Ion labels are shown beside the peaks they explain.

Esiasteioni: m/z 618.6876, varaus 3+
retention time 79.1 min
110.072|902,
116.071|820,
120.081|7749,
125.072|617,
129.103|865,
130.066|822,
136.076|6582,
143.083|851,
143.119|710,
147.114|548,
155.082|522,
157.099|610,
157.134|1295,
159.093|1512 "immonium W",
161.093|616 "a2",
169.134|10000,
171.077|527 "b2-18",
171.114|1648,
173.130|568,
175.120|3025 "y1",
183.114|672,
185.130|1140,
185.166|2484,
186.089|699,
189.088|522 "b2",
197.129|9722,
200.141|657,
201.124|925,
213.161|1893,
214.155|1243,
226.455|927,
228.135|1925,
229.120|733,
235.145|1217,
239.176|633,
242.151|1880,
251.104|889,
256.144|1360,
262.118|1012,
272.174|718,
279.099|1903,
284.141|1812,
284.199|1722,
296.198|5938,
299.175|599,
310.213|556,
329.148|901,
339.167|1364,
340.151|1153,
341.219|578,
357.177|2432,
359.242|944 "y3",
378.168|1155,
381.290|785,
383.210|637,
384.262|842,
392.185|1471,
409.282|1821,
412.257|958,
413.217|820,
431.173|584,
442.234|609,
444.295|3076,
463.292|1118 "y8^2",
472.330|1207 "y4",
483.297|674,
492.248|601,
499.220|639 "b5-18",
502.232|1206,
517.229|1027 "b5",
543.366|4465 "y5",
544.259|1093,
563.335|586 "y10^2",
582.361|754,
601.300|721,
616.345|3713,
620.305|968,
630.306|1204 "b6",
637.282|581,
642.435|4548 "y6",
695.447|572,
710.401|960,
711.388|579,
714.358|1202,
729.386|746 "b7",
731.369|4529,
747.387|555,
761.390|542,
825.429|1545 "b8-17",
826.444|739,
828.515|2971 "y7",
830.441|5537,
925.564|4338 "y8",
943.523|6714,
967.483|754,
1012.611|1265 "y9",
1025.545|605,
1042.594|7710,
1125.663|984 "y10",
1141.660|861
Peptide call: STQEAIVLSPWVALAIR - 0.99
Mods: none
Formula: C85H140N22O24
Calculated monoisotopic mass: 1853.0411 Da
Explained intensity: 19%
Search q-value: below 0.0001
Precursor neutral mass: 1853.041 Da
Order not fixed by the main ion series: S1-T2, Q3-A5, A15-I16

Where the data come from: For digestion, trypsin was used. MS/MS fragmentation: HCD.